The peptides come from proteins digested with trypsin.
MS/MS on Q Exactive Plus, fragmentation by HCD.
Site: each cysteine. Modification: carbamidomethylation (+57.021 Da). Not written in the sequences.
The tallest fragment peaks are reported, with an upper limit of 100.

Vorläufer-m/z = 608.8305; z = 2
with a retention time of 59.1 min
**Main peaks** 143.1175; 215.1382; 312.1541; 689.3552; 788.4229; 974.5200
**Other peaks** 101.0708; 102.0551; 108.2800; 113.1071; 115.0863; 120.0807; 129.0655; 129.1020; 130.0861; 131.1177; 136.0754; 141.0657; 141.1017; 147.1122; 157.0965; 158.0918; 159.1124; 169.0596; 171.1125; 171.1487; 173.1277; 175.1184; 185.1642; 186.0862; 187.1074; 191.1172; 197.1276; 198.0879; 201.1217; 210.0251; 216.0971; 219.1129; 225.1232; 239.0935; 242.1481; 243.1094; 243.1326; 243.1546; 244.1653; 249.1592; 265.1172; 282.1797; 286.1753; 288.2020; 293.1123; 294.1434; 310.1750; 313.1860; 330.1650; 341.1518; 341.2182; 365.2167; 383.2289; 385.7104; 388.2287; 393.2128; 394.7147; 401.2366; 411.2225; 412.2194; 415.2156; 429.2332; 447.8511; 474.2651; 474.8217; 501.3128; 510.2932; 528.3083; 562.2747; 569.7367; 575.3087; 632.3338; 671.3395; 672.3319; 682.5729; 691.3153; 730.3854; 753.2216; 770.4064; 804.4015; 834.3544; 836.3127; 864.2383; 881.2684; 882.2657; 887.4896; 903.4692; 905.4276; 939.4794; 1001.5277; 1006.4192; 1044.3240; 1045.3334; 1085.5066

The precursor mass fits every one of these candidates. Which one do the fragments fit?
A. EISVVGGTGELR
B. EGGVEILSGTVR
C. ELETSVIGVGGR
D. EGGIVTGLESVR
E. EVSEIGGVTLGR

A; EISVVGGTGELR.

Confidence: 0.99
Marked peaks: a1 (102.06), int(VG-CO) (129.10), int(VG) (157.10), y1-NH3 (158.09), int(SV-CO) (159.11), int(IS-CO) (173.13), y1 (175.12), int(SV) (187.11), int(GGT-H2O) (198.09), int(IS) (201.12), a2 (215.14), int(GGT) (216.10), b2-H2O (225.12), b2 (243.13), int(SVV) (286.18), y2 (288.20), b3-H2O (312.15), int(VVGG) (313.19), b3 (330.17), y8-H2O 2+ (385.71), y8 2+ (394.71), a4 (401.24), b4-H2O (411.22), b4 (429.23), y4 (474.27), b5-H2O (510.29), y5 (575.31), y6 (632.33), y7-H2O (671.34), y7-NH3 (672.33), y7 (689.36), y8-H2O (770.41), y8 (788.42), y9 (887.49), y10 (974.52)